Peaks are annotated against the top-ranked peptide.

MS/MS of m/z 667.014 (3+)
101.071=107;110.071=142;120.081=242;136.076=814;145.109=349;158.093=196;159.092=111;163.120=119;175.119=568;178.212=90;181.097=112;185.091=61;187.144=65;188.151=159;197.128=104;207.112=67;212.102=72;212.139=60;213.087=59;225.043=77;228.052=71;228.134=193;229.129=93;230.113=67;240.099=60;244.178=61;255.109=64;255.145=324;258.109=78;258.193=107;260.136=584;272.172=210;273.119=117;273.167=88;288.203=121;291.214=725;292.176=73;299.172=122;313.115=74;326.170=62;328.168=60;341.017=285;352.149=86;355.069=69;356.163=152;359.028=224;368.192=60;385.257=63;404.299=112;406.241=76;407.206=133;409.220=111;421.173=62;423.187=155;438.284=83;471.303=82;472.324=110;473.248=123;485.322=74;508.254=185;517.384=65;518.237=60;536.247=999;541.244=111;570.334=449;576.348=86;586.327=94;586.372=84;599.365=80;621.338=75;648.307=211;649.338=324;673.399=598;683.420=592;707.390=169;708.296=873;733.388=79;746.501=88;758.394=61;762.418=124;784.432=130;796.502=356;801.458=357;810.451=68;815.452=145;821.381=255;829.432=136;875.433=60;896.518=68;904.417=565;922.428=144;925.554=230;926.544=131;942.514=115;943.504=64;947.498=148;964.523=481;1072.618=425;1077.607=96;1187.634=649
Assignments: y1 +R = 175.119, y2 +L = 288.203, y4 +AI = 472.324, y5 +N = 586.372, y6 +S = 673.399, y7 +Q = 801.458, y8 +Y = 964.523, y9 +L = 1077.607, b1 +(itraq4)-F = 292.176, b3 +ED = 536.247, b5 +GD = 708.296, b6 +L = 821.381, b7 +T = 922.428, y1-NH3 = 158.093, y7-NH3 = 784.432, y8-NH3 = 947.498, b3-H2O = 518.237, b7-H2O = 904.417, a3 = 508.254, SNA-H2O internal = 255.109, SNA internal = 273.119, NAI internal = 299.172, Q immonium = 101.071, F immonium = 120.081, Y immonium = 136.076, whole tag = 145.109
Suggested sequence: (itraq4)-FEDGDLTLYQSNAILR
Est. probability: 98%
PTMs: an iTRAQ 4-plex tag on the N-terminus
Elemental formula: C86[13C]3H139N22[15N]O29
Matched intensity: 41%
Bonds covered: 12 of 15
Residues whose order the peaks leave open: E2-D3, G4-D5, A13-I14

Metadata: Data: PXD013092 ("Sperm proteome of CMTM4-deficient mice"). Species sampled: Mus musculus. Conditions of this sample: material: sperm; itraq mix: Cmtm4 knockout and wild type. Proteins were subjected to digestion with trypsin. Instrument = Q Exactive.